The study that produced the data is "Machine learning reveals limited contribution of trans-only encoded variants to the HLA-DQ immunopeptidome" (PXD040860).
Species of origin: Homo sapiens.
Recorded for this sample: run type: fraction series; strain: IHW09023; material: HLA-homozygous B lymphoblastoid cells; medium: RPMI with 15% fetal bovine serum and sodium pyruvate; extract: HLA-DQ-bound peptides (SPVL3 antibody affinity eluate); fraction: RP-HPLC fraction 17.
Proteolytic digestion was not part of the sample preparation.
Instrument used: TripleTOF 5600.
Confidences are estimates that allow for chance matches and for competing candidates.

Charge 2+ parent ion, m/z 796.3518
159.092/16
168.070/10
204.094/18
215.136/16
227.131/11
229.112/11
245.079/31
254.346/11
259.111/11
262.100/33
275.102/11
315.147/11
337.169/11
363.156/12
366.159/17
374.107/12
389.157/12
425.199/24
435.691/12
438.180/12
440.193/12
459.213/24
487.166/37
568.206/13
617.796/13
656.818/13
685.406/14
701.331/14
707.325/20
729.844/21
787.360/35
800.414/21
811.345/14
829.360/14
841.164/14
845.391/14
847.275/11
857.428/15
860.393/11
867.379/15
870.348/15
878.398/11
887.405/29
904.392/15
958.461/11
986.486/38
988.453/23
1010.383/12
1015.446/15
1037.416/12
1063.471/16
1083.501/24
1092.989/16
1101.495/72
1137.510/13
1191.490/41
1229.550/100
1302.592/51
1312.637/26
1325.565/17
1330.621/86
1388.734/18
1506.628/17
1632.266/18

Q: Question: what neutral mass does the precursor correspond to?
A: The value is 1590.689 Da, the product of (m/z − 1.00728) and 2.

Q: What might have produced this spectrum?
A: LTWQRDGEDQTQD, secure, 99%

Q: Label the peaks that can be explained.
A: 159.092 = imm(W); 215.136 = b2; 245.079 = y2-17; 262.100 = y2; 315.147 = internal WQ; 363.156 = y3; 656.818 = b11-18^2; 685.406 = b5; 729.844 = b12^2; 787.360 = precursor-18^2; 800.414 = b6; 857.428 = b7; 986.486 = b8; 1063.471 = y9; 1083.501 = b9-18; 1101.495 = b9; 1191.490 = y10; 1229.550 = b10; 1312.637 = b11-18; 1330.621 = b11

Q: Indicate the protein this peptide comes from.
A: HLA class I histocompatibility antigen, A alpha chain (HLA-A, P04439), residues 239 to 251 (shared; other genes: 4).

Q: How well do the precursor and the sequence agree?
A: The mass error is -1.2 ppm, as the calculated m/z is 796.3528.